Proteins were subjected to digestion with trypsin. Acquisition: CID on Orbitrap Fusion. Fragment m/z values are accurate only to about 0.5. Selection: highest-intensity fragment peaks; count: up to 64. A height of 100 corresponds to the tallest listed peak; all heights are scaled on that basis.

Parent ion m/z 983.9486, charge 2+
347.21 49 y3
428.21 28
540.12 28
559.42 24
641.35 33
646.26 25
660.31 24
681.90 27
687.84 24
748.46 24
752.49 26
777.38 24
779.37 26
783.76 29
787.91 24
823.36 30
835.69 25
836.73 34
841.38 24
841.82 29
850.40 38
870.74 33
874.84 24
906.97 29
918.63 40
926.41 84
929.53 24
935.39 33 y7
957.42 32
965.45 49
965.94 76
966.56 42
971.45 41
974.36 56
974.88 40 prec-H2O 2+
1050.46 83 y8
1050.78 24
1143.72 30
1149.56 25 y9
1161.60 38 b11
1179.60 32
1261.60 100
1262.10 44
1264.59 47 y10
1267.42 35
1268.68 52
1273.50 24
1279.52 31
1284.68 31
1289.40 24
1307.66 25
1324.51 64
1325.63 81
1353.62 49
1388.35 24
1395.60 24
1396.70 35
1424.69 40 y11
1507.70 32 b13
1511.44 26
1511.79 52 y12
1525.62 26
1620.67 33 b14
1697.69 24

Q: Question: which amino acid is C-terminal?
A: Arginine, written R.

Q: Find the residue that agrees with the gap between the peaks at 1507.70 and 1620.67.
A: The gap is 112.97, which matches leucine or isoleucine (L/I), residue mass 113.08.

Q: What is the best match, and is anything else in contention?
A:
* ILSAASC[+57.0215]DVDEC[+57.0215]WIATR, probability 0.99

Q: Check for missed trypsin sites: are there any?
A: Missed cleavages: none.

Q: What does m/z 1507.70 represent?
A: At m/z 1507.70: b13, corresponding to the first 13 residues (ILSAASCDVDECW), charge 1+.

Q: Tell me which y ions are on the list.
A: y3, y7, y8, y9, y10, y11 and y12.